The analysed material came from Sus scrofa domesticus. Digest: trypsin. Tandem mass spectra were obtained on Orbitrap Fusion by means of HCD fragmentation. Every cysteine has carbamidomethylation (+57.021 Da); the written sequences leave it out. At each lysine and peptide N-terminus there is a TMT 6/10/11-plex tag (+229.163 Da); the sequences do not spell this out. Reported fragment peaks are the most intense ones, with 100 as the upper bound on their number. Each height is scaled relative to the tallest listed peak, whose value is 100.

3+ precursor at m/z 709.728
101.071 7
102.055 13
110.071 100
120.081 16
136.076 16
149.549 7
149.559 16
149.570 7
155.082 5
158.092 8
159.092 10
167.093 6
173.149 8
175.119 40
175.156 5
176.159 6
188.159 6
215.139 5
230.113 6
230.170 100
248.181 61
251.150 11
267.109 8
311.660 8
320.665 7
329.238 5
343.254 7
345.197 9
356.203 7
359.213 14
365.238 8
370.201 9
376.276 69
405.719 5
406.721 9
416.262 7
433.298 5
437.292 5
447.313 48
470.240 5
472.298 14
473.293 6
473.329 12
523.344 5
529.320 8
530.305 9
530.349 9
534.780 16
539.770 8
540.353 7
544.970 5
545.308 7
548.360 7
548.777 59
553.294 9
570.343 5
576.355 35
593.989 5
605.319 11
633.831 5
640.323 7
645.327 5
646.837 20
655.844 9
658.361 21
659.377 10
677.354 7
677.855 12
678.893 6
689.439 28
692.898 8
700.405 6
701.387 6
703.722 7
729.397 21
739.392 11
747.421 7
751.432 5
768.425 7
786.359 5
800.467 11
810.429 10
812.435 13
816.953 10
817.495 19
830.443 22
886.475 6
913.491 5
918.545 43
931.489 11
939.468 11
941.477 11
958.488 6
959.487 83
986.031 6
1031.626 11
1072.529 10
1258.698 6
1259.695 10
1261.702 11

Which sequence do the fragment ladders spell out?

Charge 3+ and m/z 709.728 put the neutral mass of the precursor at 2126.162 Da.

y series, read from the C-terminus, beginning at water plus a proton (19.018):
y1 376.276: +357.258 = K(+229.16)
y2 447.313: +71.037 = A
y3 576.355: +129.042 = E
y4 689.439: +113.084 = L/I
y5 817.495: +128.056 = Q
y6 918.545: +101.050 = T
y7 1031.626: +113.081 = L/I
Remainder from the last y ion to MH+: 1095.54 = a stretch of undetermined residues

b-ion ladder, read starting at the N-terminus, from a single proton (1.007):
b1 359.213: +358.206 = E with the terminal +229.16
b2 472.298: +113.085 = L/I
b3 529.320: +57.022 = G
b4 658.361: +129.041 = E
b5 729.397: +71.036 = A
b6 830.443: +101.046 = T
b7 959.487: +129.044 = E

Between the cleavages of b 959.487 and y 1031.626, by the precursor mass: 137.06 = H

The spectrum matches EIGEATEHLTQLEAK, whose calculated mass is 2126.162 Da. These steps cannot tell L from I.

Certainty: 99%
Peak annotations: 101.071: immonium Q, 102.055: immonium E, 110.071: immonium H, 215.139: LT internal, 230.113: TQ internal, 230.170: cleaved tag, 251.150: HL internal, 267.109: EH internal, 359.213: b_1+, 376.276: y_1+, 447.313: y_2+, 472.298: b_2+, 529.320: b_3+, 539.770: b_8-H2O++, 548.777: b_8++, 576.355: y_3+, 605.319: b_9++, 646.837: b_10-H2O++, 655.844: b_10++, 658.361: b_4+, 689.439: y_4+, 703.722: precursor-H2O+++, 729.397: b_5+, 800.467: y_5-NH3+, 812.435: b_6-H2O+, 817.495: y_5+, 830.443: b_6+, 918.545: y_6+, 931.489: a_7+, 941.477: b_7-H2O+, 959.487: b_7+, 1031.626: y_7+